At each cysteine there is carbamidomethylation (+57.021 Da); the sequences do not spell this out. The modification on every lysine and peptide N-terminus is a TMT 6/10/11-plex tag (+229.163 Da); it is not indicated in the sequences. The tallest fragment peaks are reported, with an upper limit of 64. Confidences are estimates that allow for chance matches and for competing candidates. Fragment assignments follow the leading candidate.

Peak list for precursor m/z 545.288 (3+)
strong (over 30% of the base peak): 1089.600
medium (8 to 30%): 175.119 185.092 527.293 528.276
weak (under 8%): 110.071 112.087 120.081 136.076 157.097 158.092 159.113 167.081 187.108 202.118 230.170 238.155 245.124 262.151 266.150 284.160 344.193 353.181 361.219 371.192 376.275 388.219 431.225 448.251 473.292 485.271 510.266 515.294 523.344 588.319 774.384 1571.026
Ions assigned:
m/z 120.081: imm F
m/z 136.076: imm Y
m/z 230.170: cleaved tag
m/z 376.275: y1
m/z 473.292: b3
m/z 523.344: y2
m/z 588.319: b4
m/z 774.384: b6
Leading candidate: SGVDADSSYFK, probable
Modified residues: only the fixed ones; Elemental formula: C67[13C]8H114N14[15N]2O24; Matched intensity: 10%; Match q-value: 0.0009; Source protein: Dehydrogenase/reductase SDR family member 7 (DHRS7, Q9Y394); Protein positions: 322-332; Protein's organism: Homo sapiens; Measured neutral mass: 1632.842 Da

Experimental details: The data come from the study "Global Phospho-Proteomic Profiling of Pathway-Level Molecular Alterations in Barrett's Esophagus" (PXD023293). Organism of origin: Homo sapiens. Experimental condition: material: esophageal biopsy; multiplexed: Barrett's esophagus, paired adjacent normal and non-Barrett's control biopsies. Digestion: trypsin. Instrument | Q Exactive HF-X. Multiply charged fragments may be listed at their singly charged m/z, since the data were charge-deconvoluted.